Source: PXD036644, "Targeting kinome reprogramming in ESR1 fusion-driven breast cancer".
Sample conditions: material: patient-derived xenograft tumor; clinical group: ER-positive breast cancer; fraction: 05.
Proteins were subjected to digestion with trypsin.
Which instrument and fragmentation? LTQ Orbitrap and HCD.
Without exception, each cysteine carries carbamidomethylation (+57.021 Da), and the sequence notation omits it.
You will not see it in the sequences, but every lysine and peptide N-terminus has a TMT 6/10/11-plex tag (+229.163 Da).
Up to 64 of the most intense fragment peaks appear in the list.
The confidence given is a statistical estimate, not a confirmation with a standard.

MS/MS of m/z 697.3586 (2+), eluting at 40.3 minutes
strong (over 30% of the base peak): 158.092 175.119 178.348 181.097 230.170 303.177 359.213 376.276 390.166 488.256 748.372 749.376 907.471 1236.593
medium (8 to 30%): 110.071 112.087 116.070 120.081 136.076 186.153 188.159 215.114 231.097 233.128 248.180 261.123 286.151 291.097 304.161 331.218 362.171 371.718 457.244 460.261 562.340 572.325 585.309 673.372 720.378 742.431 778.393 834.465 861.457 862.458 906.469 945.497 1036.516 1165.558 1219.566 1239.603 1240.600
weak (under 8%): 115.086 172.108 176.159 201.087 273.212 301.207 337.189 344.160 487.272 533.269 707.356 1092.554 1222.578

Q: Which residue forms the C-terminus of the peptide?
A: Arginine, symbol R.

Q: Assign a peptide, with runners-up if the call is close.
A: EEPYLTEAGR
Reliability: 0.99
Also possible: none

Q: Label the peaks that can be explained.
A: 112.09: R-NH3 immonium, 136.08: Y immonium, 158.09: y1-NH3, 175.12: y1, 215.11: y2-NH3, 230.17: intact tag, 286.15: y3-NH3, 303.18: y3, 331.22: a1, 359.21: b1, 390.17: int. EPY, 460.26: a2, 488.26: b2, 533.27: y5, 585.31: b3, 720.38: a4, 748.37: b4, 861.46: b5, 906.47: y8